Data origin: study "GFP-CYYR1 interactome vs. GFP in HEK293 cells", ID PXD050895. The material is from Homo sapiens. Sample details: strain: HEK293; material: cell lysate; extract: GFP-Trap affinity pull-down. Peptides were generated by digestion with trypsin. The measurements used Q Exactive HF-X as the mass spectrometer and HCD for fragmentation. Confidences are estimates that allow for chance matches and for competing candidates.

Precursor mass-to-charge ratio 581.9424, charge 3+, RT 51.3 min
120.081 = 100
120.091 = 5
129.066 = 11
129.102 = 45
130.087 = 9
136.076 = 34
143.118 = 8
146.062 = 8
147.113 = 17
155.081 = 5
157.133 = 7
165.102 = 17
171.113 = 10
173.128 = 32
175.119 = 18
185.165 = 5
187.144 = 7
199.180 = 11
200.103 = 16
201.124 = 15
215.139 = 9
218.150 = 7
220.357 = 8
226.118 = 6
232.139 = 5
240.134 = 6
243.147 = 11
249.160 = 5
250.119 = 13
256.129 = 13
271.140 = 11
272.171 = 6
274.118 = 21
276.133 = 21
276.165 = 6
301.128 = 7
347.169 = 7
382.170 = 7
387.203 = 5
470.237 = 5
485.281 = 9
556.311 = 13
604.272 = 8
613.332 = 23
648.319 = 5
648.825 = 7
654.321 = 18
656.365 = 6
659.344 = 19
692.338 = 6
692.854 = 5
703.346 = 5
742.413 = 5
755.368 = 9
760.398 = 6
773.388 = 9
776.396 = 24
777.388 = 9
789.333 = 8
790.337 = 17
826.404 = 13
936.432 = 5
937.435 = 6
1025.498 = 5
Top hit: [Acetyl]-MFQAAGAAQATPSHDAK
P(correct): 99%
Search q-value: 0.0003
Protein: LIM domain-containing protein 2 (LIMD2, Q9BT23)
Taxon: Homo sapiens
Assignments: 120.08 immonium F | 129.10 y1-H2O | 654.32 y6 | 147.11 y1 | 200.10 internal AAG | 201.12 y2-NH3 | 826.40 y8 | 271.14 internal QAA | 130.09 y1-NH3 | 755.37 y7 | 146.06 a1 | 347.17 internal FQA | 218.15 y2 | 648.83 y14++ iso1 | 937.44 y9-NH3 | 648.32 y14++ | 703.35 y15-H2O++ | 1025.50 y10 | 470.24 y4